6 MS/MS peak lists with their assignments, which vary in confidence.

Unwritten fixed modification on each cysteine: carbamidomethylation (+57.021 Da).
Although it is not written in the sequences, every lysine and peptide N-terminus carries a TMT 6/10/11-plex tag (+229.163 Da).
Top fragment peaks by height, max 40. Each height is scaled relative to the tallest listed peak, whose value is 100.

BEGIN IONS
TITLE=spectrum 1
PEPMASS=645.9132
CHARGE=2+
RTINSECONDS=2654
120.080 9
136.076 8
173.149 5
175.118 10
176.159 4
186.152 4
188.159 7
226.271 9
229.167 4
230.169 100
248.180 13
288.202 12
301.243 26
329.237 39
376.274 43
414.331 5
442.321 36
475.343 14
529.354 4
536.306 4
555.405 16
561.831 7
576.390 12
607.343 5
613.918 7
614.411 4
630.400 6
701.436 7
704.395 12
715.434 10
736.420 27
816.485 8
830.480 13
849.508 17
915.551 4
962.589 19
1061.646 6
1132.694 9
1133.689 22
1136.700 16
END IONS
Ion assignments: 376.274 -> y1 +K, 475.343 -> y2 +V, 576.390 -> y3 +T, 736.420 -> y4 +C, 849.508 -> y5 +I, 962.589 -> y6 +L, 329.237 -> b1 +V, 442.321 -> b2 +L, 555.405 -> b3 +I, 715.434 -> b4 +C, 816.485 -> b5 +T, 915.551 -> b6 +V, 301.243 -> a1, 414.331 -> a2, 230.169 -> whole tag
ID: VLICTVK
Match confidence: 0.99
Error: -2.2 ppm
Matched intensity: 64%
Observed mass: 1289.812 Da

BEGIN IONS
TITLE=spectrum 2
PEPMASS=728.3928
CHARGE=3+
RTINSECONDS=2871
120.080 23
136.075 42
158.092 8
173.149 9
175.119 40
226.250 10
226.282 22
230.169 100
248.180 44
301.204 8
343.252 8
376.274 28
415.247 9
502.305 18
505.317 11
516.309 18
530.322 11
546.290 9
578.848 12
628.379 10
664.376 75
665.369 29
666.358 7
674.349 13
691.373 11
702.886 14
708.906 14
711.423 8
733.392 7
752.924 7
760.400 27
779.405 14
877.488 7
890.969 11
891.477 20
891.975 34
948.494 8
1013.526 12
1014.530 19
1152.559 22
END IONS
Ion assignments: 175.119 -> y1 +R, 664.376 -> y6, 779.405 -> y7 +D, 1152.559 -> y10 +PFE, 415.247 -> b2 +GQ, 546.290 -> b3 +M, 674.349 -> b4 +Q, 516.309 -> b5^2+ +K, 702.886 -> b8^2+ +PFE, 760.400 -> b9^2+ +D, 948.494 -> b13^2+, 158.092 -> y1-17, 120.080 -> Imm-F, 230.169 -> whole tag
ID: GQMQKPFEDASFALR
Match confidence: 0.99
Error: -2.1 ppm
Matched intensity: 48%
Observed mass: 2182.157 Da

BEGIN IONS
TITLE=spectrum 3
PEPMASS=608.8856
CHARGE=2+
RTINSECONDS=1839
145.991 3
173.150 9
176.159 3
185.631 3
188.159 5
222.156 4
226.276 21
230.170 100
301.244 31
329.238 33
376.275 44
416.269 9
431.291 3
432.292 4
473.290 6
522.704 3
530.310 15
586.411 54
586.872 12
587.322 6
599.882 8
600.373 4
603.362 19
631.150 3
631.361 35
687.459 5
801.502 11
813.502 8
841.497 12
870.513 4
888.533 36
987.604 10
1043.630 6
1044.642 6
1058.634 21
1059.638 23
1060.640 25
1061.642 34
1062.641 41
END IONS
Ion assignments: 376.275 -> y1 +K, 586.411 -> y3 +PI, 687.459 -> y4 +T, 801.502 -> y6 +GG, 888.533 -> y7 +S, 329.238 -> b1 +V, 416.269 -> b2 +S, 473.290 -> b3 +G, 530.310 -> b4 +G, 631.361 -> b5 +T, 841.497 -> b7 +PI, 301.244 -> a1, 603.362 -> a5, 813.502 -> a7, 599.882 -> precursor-18^2+, 600.373 -> precursor-17^2+, 230.170 -> whole tag
ID: VSGGTPIK
Match confidence: 0.99
Error: -2.2 ppm
Matched intensity: 63%
Observed mass: 1215.757 Da

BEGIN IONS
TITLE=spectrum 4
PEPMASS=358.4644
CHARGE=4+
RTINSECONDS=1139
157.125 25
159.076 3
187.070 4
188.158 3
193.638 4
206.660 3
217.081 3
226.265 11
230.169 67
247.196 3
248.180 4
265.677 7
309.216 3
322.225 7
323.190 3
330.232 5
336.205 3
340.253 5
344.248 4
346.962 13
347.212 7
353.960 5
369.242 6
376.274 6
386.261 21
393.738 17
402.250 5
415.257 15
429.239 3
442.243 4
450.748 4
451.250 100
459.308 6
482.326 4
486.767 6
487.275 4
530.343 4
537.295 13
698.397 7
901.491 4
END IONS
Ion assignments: 376.274 -> y1 +K, 530.343 -> y3 +PG, 265.677 -> y3^2+, 193.638 -> b1^2+ +R, 901.491 -> b6, 451.250 -> b6^2+, 442.243 -> b6-18^2+, 353.960 -> precursor-18^4+, 230.169 -> whole tag
ID: RSGLEEPGK
Match confidence: 0.75
Observed mass: 1429.828 Da

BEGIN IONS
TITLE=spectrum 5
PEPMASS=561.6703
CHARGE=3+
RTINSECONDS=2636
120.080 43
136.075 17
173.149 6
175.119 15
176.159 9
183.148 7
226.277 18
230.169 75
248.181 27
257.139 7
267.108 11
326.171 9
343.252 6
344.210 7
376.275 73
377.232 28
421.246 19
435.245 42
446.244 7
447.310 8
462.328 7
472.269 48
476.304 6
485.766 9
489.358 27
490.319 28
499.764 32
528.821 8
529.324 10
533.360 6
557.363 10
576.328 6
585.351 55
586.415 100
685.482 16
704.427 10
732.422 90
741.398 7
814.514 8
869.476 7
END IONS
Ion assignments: 376.275 -> y1 +K, 489.358 -> y2 +L, 586.415 -> y3 +P, 685.482 -> y4 +V, 814.514 -> y5 +E, 476.304 -> y6^2+ +H, 344.210 -> b1 +N, 472.269 -> b2 +Q, 585.351 -> b3 +I, 732.422 -> b4 +F, 869.476 -> b5 +H, 435.245 -> b5^2+, 499.764 -> b6^2+ +E, 557.363 -> a3, 704.427 -> a4, 267.108 -> int. HE, 326.171 -> int. EVP, 120.080 -> Imm-F, 230.169 -> whole tag
ID: NQIFHEVPLK
Match confidence: 0.99
Error: -1.8 ppm
Matched intensity: 72%
Observed mass: 1681.989 Da

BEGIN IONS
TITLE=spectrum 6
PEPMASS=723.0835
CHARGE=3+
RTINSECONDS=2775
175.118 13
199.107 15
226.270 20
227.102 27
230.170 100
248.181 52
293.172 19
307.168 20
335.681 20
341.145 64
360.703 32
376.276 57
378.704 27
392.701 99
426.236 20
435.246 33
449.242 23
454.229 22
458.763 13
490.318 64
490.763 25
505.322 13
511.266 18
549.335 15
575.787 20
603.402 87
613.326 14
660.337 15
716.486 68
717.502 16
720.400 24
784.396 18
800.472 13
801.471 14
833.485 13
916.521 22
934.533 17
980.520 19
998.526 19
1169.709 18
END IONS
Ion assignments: 376.276 -> y1 +K, 490.318 -> y2 +N, 603.402 -> y3 +L, 716.486 -> y4 +I, 1169.709 -> y8, 613.326 -> b3 +M[Oxidation]VH, 307.168 -> b3^2+, 335.681 -> b4^2+ +G, 784.396 -> b5 +N, 392.701 -> b5^2+, 449.242 -> b6^2+ +I, 998.526 -> b7 +T, 549.335 -> b3-64, 720.400 -> b5-64, 833.485 -> b6-64, 934.533 -> b7-64, 980.520 -> b7-18, 490.763 -> b7-18^2+, 199.107 -> int. TP, 227.102 -> int. PE, 341.145 -> int. PEN, 426.236 -> int. NITP, 454.229 -> int. PENI, 230.170 -> whole tag
ID: M[Oxidation]VHGNITPENIILNK
Match confidence: 0.99
Error: +2.3 ppm
Matched intensity: 72%
Observed mass: 2166.229 Da

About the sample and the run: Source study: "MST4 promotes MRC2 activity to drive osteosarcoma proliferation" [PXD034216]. Material from Homo sapiens was analysed. Sample details: strain: SaOS-2; material: osteosarcoma cells; tmt mix: MST4 overexpression and empty vector control, three replicates each. Proteins were cut into peptides with trypsin. Mass spectrometer Orbitrap Fusion, fragmentation HCD.